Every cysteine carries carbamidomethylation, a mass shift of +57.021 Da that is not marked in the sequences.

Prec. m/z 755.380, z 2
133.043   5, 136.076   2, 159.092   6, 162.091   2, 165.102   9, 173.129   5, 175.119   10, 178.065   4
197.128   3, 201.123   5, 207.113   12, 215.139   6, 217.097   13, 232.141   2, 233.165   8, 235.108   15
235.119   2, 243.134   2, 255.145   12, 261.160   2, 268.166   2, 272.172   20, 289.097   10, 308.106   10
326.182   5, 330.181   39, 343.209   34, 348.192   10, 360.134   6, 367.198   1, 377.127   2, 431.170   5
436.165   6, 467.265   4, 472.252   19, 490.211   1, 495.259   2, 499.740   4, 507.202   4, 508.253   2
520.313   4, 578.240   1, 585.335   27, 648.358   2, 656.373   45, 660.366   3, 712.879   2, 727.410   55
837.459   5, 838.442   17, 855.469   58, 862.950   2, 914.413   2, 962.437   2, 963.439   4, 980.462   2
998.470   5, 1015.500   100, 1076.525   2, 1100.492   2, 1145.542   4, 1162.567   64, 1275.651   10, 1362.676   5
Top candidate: FSLFCQAALEAPR (confidence 0.99)
Mods: only the fixed ones; Share of listed intensity explained: 91%; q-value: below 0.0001; Protein match: Granule-bound starch synthase 1, chloroplastic/amyloplastic (KK1_002097, A0A151SMA7); Location: 203-215; Precursor neutral mass: 1508.745 Da
Fragment ions: [(175.119, "y1"), (272.172, "y2"), (343.209, "y3"), (472.252, "y4"), (585.335, "y5"), (656.373, "y6"), (727.410, "y7"), (855.469, "y8"), (1015.500, "y9"), (508.253, "y9++"), (1162.567, "y10"), (1275.651, "y11"), (1362.676, "y12"), (235.108, "b2"), (348.192, "b3"), (495.259, "b4"), (255.145, "y2-NH3"), (326.182, "y3-NH3"), (837.459, "y8-H2O"), (838.442, "y8-NH3"), (998.470, "y9-NH3"), (499.740, "y9-NH3++"), (1145.542, "y10-NH3"), (217.097, "b2-H2O"), (330.181, "b3-H2O"), (207.113, "a2"), (467.265, "a4"), (173.129, "internal SL-CO"), (201.123, "internal SL"), (215.139, "internal LE-CO"), (233.165, "internal LF-CO"), (243.134, "internal LE"), (261.160, "internal LF"), (289.097, "internal CQ"), (308.106, "internal FC"), (360.134, "internal CQA"), (431.170, "internal CQAA"), (436.165, "internal FCQ"), (507.202, "internal FCQA"), (133.043, "imm(C(cam))")]

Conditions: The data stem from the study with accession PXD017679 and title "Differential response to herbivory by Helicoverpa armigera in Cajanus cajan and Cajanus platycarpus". organism=Cajanus cajan. Sample conditions: material: leaf. Proteins were cut into peptides with trypsin. Acquisition was done on Q Exactive HF.